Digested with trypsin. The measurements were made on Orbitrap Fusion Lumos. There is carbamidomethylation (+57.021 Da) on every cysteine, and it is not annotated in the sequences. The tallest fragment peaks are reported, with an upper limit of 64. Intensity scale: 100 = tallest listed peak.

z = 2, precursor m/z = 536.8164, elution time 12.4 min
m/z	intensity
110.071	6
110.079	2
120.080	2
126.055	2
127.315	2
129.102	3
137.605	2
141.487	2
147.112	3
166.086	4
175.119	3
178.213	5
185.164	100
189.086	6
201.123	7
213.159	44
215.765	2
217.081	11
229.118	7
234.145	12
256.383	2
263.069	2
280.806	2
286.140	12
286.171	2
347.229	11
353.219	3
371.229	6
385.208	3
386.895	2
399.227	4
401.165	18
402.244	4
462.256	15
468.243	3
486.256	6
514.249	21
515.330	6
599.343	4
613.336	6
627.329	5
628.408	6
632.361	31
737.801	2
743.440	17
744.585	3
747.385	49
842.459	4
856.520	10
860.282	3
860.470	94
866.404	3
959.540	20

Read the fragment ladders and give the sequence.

Taking the precursor at m/z 536.8164 with its charge of 2+, we get a neutral mass of 1071.618 Da.

y-ion series, C-terminus onward, starting at 19.018 (water plus a proton):
y1 147.112: +128.094 = K
y2 234.145: +87.033 = S
y3 347.229: +113.084 = L/I
y4 462.256: +115.027 = D
y6 632.361: +170.105 = a gap consistent with A + V, or G + L/I
y7 747.385: +115.024 = D
y8 860.470: +113.085 = L/I
y9 959.540: +99.070 = V
Last y ion to whole peptide (MH+): 113.09 = L/I

Combined: LVLD<170.105>DLSK. These steps give only the mass of each gap. Each L may be isoleucine.

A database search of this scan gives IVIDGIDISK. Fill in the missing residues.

Gap 170.105 -> GI (170.106)
The peptide's calculated mass is 1071.618 Da.

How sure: firm
Annotated peaks:
147.112: y_1
234.145: y_2
347.229: y_3
462.256: y_4
632.361: y_6
747.385: y_7
860.470: y_8
959.540: y_9
213.159: b_2
129.102: y_1-H2O
842.459: y_8-H2O
185.164: a_2
201.123: internal IS
229.118: internal ID
286.140: internal IDG
385.208: internal VIDG
401.165: internal DGID